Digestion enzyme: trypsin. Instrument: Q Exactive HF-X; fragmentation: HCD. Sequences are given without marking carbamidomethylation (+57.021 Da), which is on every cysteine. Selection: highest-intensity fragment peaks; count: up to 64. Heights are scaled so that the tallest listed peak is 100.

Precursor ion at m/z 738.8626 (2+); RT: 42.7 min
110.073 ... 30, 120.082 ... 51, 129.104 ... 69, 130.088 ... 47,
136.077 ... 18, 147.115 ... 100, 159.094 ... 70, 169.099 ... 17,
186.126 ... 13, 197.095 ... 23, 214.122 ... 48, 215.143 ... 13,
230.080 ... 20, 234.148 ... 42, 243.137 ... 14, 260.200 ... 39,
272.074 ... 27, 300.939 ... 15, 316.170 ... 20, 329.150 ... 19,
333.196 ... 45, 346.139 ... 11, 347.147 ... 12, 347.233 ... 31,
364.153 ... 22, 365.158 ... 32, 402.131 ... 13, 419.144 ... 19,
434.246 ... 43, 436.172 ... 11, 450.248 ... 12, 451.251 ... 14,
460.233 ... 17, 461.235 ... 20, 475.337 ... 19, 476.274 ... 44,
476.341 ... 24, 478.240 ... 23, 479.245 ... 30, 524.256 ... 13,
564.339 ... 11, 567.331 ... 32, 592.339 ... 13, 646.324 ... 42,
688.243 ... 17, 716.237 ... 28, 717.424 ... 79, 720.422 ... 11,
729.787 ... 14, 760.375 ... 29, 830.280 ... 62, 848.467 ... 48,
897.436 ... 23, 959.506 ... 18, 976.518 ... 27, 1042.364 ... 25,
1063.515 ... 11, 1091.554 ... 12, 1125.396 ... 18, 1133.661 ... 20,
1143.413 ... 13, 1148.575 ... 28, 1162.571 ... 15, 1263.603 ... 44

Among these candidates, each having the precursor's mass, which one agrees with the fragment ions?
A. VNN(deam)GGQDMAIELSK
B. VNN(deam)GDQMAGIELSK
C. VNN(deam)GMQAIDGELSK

Answer B: VNN(deam)GDQMAGIELSK.

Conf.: high
Assignments: 129.10 y1-H2O, 130.09 y1-NH3, 147.12 y1, 186.13 a2, 197.10 b2-NH3, 214.12 b2, 234.15 y2, 329.15 b3, 347.23 y3, 402.13 int. NN(deam)GD, 476.27 y4, 717.42 y7, 848.47 y8, 959.51 y9-NH3, 976.52 y9, 1091.55 y10, 1148.58 y11, 1263.60 y12